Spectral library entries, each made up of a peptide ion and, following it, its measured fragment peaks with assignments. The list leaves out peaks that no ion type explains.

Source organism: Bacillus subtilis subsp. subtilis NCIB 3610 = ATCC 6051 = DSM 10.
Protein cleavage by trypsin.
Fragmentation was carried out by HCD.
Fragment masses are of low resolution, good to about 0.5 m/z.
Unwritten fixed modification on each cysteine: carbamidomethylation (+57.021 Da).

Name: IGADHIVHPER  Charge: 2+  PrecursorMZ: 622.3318
214.19[49] a3
242.14[54] b3
357.17[105] b4
384.12[138] y3-NH3
401.18[754] y3
402.16[121] y3 iso1
444.39[515] y7²⁺
466.20[290] a5
494.21[534] b5
495.20[60] b5 iso1
501.82[116] y8²⁺
521.22[42] y4-NH3
537.15[95] y9²⁺
538.15[679] y4
539.26[161] y4 iso1
565.87[498] y10²⁺
607.15[308] b6
608.28[69] b6 iso1
613.51[293] parent-H2O²⁺
637.22[999] y5
638.25[188] y5 iso1
678.30[58] a7
750.36[501] y6
751.36[165] y6 iso1
815.36[54] a8
843.37[154] b8
844.27[59] b8 iso1
887.43[201] y7
888.32[43] y7 iso1
1002.40[49] y8
1069.44[41] b10
1073.41[43] y9
1130.52[54] y10
1131.57[36] y10 iso1
Match confidence: 0.99

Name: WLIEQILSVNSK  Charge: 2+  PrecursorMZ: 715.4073
272.17[999] a2
300.21[697] b2
348.20[235] y3
413.22[167] b3
447.14[151] y4
534.12[421] y5
535.00[112] y5 iso1
642.27[107] a5
647.33[352] y6
648.36[124] y6 iso1
670.21[98] b5
760.48[299] y7
888.42[219] y8
1017.45[281] y9
1018.60[133] y9 iso1
1130.57[455] y10
1131.59[195] y10 iso1
Match confidence: 0.99

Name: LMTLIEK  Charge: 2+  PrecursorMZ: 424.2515
217.20[778] a2
227.16[46] b2-H2O
245.07[137] b2
258.15[260] y2-H2O
276.09[326] y2
328.16[250] b3-H2O
346.20[114] b3
389.19[330] y3
390.24[34] y3 iso1
415.47[99] parent-H2O²⁺
441.17[50] b4-H2O
485.20[34] y4-NH3
502.26[134] y4
503.20[23] y4 iso1
603.27[999] y5
604.30[209] y5 iso1
716.30[179] y6-H2O
717.44[40] y6-H2O iso1
734.30[476] y6
735.28[107] y6 iso1
Match confidence: 0.98

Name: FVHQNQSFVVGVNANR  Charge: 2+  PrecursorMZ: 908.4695
219.17[154] a2
247.15[77] b2
271.99[110] y2-NH3
289.27[107] y2
360.09[103] y3
366.12[425] b3-H2O
367.07[111] b3-H2O iso1
384.26[999] b3
385.20[117] b3 iso1
474.26[394] y4
475.20[160] y4 iso1
484.22[112] a4
512.13[237] b4
513.26[82] b4 iso1
556.08[71] y5-NH3
573.15[194] y5
626.23[133] b5
630.19[857] y6
631.21[221] y6 iso1
729.25[529] y7
730.21[225] y7 iso1
754.36[118] b6
755.34[64] b6 iso1
785.48[962] y14²⁺
828.37[341] y8
829.40[149] y8 iso1
841.14[364] b7
970.30[62] b8-H2O
975.72[502] y9
1062.59[746] y10
1063.51[104] y10 iso1
1087.25[65] b9
1173.40[60] y11-NH3
1186.54[118] b10
1190.57[321] y11
1191.61[153] y11 iso1
Match confidence: 0.99